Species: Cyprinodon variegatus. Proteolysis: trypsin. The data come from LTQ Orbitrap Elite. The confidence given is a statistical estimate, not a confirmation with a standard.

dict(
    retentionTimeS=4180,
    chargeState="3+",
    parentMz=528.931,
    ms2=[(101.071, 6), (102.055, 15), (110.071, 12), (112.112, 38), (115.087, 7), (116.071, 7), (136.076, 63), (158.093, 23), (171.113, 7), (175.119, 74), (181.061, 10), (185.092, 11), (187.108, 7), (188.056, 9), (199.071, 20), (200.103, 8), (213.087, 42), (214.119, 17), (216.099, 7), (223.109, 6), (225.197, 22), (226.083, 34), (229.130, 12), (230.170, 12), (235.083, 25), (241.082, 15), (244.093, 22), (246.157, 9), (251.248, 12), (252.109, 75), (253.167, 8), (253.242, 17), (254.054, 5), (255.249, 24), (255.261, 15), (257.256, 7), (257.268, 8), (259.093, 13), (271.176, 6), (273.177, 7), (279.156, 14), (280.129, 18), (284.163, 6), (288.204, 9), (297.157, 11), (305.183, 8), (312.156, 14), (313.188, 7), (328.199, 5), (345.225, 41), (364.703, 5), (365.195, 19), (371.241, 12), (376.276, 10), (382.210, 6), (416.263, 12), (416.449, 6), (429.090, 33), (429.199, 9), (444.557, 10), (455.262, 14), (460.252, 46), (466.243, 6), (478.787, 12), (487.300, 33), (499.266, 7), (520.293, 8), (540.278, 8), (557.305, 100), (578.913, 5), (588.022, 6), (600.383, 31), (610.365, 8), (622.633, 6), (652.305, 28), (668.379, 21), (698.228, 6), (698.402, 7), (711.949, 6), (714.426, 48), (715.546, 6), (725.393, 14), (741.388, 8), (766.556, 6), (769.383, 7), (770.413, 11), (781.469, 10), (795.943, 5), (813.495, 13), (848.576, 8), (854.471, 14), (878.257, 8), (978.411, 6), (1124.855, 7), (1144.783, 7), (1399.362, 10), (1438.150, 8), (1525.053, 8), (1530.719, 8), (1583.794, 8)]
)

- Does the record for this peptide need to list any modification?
  No modification to report.

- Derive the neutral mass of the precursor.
  (m/z − 1.00728) × 3 = 1583.771 Da.

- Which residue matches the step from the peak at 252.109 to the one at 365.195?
  Gap 113.086: leucine or isoleucine (L/I), residue mass 113.084.

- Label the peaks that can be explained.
  175.119 -> y1+ +R | 246.157 -> y2+ +A | 345.225 -> y3+ +V | 460.252 -> y4+ +D | 557.305 -> y5+ +P | 279.156 -> y5++ | 770.413 -> y8+ +GGV | 252.109 -> b2+ +NH | 365.195 -> b3+ +L | 466.243 -> b4+ +T | 652.305 -> b6+ +GE | 158.093 -> y1-NH3+ | 229.130 -> y2-NH3+ | 328.199 -> y3-NH3+ | 540.278 -> y5-NH3+ | 235.083 -> b2-NH3+ | 214.119 -> internal GGV | 312.156 -> internal VPD | 102.055 -> imm. E | 110.071 -> imm. H | 136.076 -> imm. Y

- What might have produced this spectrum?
  NHLTGEYGGVPDVAR
Reliability: very strong, 99%